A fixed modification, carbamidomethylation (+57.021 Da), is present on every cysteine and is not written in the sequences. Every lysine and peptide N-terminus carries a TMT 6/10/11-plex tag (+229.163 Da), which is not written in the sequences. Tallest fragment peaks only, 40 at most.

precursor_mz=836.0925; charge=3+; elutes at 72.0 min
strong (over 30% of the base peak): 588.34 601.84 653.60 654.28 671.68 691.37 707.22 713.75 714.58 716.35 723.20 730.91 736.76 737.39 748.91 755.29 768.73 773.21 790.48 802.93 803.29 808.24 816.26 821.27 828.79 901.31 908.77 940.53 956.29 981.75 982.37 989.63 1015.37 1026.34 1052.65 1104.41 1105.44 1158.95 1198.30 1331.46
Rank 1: no reliable match
Precursor neutral mass: 2505.256 Da

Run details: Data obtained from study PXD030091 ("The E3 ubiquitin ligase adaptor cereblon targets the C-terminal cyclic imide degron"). The study covers Homo sapiens and Bos taurus. Recorded for this sample: strain: HEK293T; material: cells. Protein cleavage by trypsin. Fragment spectra were generated by CID and measured on Orbitrap Fusion Lumos. Fragment tolerance: 0.5 m/z.